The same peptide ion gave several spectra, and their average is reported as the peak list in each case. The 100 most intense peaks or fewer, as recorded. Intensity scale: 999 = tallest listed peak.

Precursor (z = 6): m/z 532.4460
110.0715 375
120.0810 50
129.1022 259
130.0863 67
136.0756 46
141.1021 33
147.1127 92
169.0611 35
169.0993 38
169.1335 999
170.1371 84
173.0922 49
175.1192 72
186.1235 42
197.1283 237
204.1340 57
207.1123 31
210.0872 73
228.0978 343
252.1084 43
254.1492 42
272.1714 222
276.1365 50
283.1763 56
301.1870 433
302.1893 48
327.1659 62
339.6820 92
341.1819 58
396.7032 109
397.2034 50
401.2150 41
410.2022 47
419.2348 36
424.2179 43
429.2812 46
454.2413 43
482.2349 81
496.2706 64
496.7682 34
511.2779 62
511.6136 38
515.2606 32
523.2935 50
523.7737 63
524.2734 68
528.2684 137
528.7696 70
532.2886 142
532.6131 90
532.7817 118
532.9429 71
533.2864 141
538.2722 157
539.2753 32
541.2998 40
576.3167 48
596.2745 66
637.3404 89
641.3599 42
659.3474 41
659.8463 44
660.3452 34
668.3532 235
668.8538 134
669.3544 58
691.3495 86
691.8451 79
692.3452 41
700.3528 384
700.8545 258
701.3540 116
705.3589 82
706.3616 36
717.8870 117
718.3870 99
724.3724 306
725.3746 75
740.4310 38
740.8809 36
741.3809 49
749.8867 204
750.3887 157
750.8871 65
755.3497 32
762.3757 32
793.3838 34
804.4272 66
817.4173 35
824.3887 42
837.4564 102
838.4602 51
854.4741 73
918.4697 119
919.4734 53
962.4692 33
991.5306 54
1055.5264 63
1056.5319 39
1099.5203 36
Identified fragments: 147.1127 y1, 204.1340 y2, 301.1870 y3, 429.2812 y4, 576.3167 y5, 705.3589 y6, 804.4272 y7, 918.4697 y8, 1055.5264 y9, 528.2684 y9²⁺, 700.3528 y13²⁺, 749.8867 y14²⁺, 741.3809 b14²⁺, 129.1022 y1-H2O, 130.0863 y1-NH3, 186.1235 y2-H2O, 283.1763 y3-H2O, 641.3599 y6-CH4SO, 740.4310 y7-CH4SO, 854.4741 y8-CH4SO, 991.5306 y9-CH4SO, 496.2706 y9-CH4SO²⁺, 668.3532 y13-CH4SO²⁺, 691.3495 y13-H2O²⁺, 717.8870 y14-CH4SO²⁺, 740.8809 y14-H2O²⁺, 169.0611 b2-H2O, 254.1492 int. PVG, 341.1819 int. PVGS, 541.2998 int. PVGSTV, 110.0715 immonium H, 302.1893 y3 iso1, 496.7682 y9-CH4SO²⁺ iso1, 528.7696 y9²⁺ iso1, 668.8538 y13-CH4SO²⁺ iso1, 669.3544 y13-CH4SO²⁺ iso2, 691.8451 y13-H2O²⁺ iso1, 692.3452 y13-H2O²⁺ iso2, 700.8545 y13²⁺ iso1, 701.3540 y13²⁺ iso2, 706.3616 y6 iso1, 718.3870 y14-CH4SO²⁺ iso1, 750.3887 y14²⁺ iso1, 750.8871 y14²⁺ iso2, 919.4734 y8 iso1, 1056.5319 y9 iso1
Interpretation: DAAIKPGN(deam)TLPMRN(deam)IPVGSTVHNVEM(ox)KPGK
P(correct): 90%
PTMs: deamidation on N8, deamidation on N14 and oxidation on M26; Calculated mass: 3188.6322 Da; Cleavages seen: 12 of 29; Source protein: Large ribosomal subunit protein uL2 (rplB, P60422); Location: 121-150

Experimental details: Sample origin: Escherichia coli. The method of fragmentation was HCD.